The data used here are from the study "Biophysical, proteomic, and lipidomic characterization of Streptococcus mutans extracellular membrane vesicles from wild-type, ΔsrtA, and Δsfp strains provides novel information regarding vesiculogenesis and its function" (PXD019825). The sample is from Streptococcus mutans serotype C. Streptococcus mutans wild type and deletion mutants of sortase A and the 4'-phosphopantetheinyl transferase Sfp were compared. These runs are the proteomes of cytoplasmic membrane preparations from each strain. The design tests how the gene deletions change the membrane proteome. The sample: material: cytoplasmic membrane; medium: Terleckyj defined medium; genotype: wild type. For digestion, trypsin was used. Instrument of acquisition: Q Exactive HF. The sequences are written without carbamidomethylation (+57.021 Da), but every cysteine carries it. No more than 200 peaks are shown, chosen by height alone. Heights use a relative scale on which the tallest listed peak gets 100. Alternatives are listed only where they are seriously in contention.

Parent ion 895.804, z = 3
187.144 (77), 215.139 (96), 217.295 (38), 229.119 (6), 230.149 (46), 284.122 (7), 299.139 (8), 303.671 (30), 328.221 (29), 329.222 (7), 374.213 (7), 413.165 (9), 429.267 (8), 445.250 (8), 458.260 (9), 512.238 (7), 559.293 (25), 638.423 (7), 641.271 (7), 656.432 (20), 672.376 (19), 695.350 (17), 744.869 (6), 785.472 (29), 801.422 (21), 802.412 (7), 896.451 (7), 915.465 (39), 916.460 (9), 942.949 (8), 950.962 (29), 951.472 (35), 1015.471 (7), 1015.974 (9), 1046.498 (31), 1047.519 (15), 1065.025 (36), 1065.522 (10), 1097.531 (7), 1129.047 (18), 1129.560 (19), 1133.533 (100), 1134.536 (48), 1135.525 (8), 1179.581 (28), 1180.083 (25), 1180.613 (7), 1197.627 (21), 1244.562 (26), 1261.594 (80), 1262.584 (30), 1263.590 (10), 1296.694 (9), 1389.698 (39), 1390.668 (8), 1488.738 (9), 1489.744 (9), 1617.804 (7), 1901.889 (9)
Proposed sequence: TLITKVEPDAEVKQSMNEINAAQR
Match confidence: confident
Modified residues: none; Formula: C113H193N33O40S; Backbone bonds with an ion: 18 of 23; Species: Streptococcus mutans; Precursor neutral mass: 2684.390 Da; Residues the ladder does not order: T1-L2, P8-A10, A22-R24
Fragment annotation: a2 = 187.14, b2 = 215.14, VE internal = 229.12, TK internal = 230.15, PDA internal = 284.12, b3 = 328.22, b3 iso1 = 329.22, y3 = 374.21, EPDA internal = 413.17, b4 = 429.27, y4 = 445.25, TKVE internal = 458.26, y5 = 559.29, b6-H2O = 638.42, b6 = 656.43, y6 = 672.38, y12(2+) = 695.35, y13(2+) = 744.87, b7 = 785.47, y7 = 801.42, y8 = 915.47, y8 iso1 = 916.46, y17(2+) = 950.96, y18(2+) = 1015.47, y18(2+) iso1 = 1015.97, y9 = 1046.50, y19(2+) = 1065.03, y19(2+) iso1 = 1065.52, y20(2+) = 1129.05, y10 = 1133.53, y10 iso1 = 1134.54, y21(2+) = 1179.58, y21(2+) iso1 = 1180.08, b11-NH3 = 1180.61, b11 = 1197.63, y11-NH3 = 1244.56, y11 = 1261.59, b12 = 1296.69, y12 = 1389.70, y13 = 1488.74, y13 iso1 = 1489.74, y14 = 1617.80